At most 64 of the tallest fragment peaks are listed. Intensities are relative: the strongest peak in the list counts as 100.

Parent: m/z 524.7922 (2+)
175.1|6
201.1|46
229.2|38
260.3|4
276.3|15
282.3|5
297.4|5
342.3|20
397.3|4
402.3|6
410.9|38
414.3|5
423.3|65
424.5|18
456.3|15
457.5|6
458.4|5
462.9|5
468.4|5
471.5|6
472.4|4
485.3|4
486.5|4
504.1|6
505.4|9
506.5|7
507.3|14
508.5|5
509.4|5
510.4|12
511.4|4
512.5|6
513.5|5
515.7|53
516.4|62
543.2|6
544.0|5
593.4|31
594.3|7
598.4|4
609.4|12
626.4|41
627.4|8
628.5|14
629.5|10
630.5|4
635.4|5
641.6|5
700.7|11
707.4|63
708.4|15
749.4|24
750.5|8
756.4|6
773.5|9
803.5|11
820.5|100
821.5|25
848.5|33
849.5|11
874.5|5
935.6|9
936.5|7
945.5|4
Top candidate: DILNAVFTR - almost certain, 99%
PTMs: none | Molecular formula: C47H77N13O14 | Bond coverage: 6 of 8 | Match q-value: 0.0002 | Protein's organism: Magallana gigas
Peak identities: 175.1 (y1+) | 276.3 (y2+) | 423.3 (y3+) | 593.4 (y5+) | 297.4 (y5++) | 707.4 (y6+) | 820.5 (y7+) | 410.9 (y7++) | 229.2 (b2+) | 342.3 (b3+) | 456.3 (b4+) | 626.4 (b6+) | 773.5 (b7+) | 874.5 (b8+) | 505.4 (y4-NH3+) | 803.5 (y7-NH3+) | 510.4 (b5-NH3+) | 609.4 (b6-NH3+) | 756.4 (b7-NH3+) | 201.1 (a2+) | 598.4 (a6+) | 515.7 (precursor-H2O++) | 511.4 (b5-NH3+ M+1) | 594.3 (y5+ M+1) | 627.4 (b6+ M+1) | 708.4 (y6+ M+1) | 821.5 (y7+ M+1)

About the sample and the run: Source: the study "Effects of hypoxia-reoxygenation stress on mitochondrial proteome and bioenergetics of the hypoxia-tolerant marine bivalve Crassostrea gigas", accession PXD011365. The sample analysed here came from Magallana gigas. Conditions of this sample: material: gill mitochondria; extract: phosphoprotein-enriched mitochondrial proteins. The peptides result from digestion with trypsin. Expect fragment mass errors of up to 0.5 m/z.